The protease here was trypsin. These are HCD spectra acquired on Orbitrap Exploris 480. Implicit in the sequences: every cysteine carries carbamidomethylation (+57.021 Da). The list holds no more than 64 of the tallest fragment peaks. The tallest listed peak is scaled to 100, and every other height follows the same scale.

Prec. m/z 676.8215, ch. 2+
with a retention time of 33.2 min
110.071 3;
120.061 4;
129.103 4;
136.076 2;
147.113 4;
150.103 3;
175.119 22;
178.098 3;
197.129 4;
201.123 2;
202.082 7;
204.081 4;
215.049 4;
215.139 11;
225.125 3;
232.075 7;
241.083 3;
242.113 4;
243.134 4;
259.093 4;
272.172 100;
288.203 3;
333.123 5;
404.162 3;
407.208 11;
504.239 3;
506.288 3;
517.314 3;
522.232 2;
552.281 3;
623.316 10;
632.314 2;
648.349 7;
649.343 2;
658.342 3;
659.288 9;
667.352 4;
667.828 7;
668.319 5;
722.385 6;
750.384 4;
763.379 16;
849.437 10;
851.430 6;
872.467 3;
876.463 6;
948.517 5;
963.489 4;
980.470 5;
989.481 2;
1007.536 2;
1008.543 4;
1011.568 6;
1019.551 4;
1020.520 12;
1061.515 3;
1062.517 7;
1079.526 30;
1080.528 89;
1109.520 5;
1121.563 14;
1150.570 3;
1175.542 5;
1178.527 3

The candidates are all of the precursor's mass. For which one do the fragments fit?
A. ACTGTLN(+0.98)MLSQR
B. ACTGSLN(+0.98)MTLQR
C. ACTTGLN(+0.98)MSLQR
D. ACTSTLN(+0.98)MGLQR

B; ACTGSLN(+0.98)MTLQR.

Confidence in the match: near certain
Fragment matches:
175.119 y1
204.081 a2
232.075 b2
333.123 b3
517.314 y4
552.281 y10-H2O++
648.349 y5
763.379 y6
876.463 y7
963.489 y8
1020.520 y9
1121.563 y10
1178.527 b11